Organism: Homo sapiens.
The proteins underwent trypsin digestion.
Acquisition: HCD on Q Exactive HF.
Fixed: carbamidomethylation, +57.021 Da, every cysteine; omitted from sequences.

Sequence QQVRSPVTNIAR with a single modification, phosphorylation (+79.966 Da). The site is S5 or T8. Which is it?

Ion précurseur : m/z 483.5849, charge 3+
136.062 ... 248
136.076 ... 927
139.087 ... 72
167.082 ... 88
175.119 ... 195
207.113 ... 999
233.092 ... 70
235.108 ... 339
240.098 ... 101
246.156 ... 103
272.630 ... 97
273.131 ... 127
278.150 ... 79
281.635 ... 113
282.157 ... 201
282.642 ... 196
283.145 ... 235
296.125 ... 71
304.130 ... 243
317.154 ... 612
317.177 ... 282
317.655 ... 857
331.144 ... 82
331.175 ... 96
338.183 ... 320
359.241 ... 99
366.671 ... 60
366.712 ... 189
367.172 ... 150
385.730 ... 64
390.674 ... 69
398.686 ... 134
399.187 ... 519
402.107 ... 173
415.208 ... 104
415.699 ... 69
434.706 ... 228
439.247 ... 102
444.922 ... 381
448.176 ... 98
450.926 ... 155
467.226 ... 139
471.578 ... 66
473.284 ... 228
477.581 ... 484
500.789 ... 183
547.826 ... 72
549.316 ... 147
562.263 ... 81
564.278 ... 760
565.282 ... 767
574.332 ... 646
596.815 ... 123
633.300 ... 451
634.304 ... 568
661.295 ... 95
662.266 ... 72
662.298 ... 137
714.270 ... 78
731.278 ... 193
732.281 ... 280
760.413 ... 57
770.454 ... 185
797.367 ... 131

The modification lies on S5, hence QQVRS(+79.97)PVTNIAR. Supporting ion data: y_7++ at 385.730, y_5 at 574.332 and y_7 at 770.454. Fit: S5, not T8.

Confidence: very high, 99%
Annotation: 175.119 = y_1 | 246.156 = y_2 | 359.241 = y_3 | 473.284 = y_4 | 574.332 = y_5 | 770.454 = y_7 | 385.730 = y_7++ | 596.815 = y_10++ | 547.826 = y_10-H3PO4++ | 240.098 = b_2-NH3 | 338.183 = b_3-H2O | 662.266 = b_5-NH3 | 331.144 = b_5-H2O++ | 450.926 = precursor-H3PO4+++ | 477.581 = precursor-H2O+++